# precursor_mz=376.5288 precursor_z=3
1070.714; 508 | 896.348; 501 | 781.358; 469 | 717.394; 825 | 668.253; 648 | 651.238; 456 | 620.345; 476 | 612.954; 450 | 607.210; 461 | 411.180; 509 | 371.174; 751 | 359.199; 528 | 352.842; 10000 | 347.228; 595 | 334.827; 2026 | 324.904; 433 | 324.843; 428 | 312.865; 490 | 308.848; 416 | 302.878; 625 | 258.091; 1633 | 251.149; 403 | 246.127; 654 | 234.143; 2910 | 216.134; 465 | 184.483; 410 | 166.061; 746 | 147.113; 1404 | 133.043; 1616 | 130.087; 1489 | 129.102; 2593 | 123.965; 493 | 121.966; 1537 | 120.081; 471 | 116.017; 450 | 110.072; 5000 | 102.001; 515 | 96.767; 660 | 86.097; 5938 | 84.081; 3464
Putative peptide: C[Carbamidomethyl]LHPC[Carbamidomethyl]IISK
Match confidence: 0.99
Other contenders: none
Chemical formula: C48H82N14O13S2 | Theoretical neutral mass: 1126.5627 Da | Explained intensity: 59% | Backbone bonds with an ion: 6 of 8 | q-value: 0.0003 | Organism: Rattus norvegicus | Observed mass: 1126.565 Da | Order not fixed by the main ion series: C1-H3
Ion assignments: 84.081 -> imm(K-NH3), 86.097 -> imm(L/I), 110.072 -> imm(H), 129.102 -> y1-H2O, 130.087 -> y1-NH3, 133.043 -> a1, 147.113 -> y1, 216.134 -> y2-H2O, 234.143 -> y2, 246.127 -> a2, 251.149 -> int(LH), 258.091 -> int(PC[Carbamidomethyl]), 347.228 -> y3, 359.199 -> y6++, 371.174 -> int(PC[Carbamidomethyl]I), 411.180 -> b3, 620.345 -> y5, 668.253 -> b5, 717.394 -> y6, 781.358 -> b6

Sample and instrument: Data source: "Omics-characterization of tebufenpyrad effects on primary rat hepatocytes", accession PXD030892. Source organism: Rattus norvegicus. The study examines how the pesticide and mitochondrial complex I inhibitor tebufenpyrad affects liver cells using proteomics. Primary rat hepatocytes were exposed for 24 hours to tebufenpyrad or a DMSO solvent control in triplicate, and both cell lysates and culture media (secretome) were analysed. Digestion enzyme: trypsin. Acquired on Q Exactive.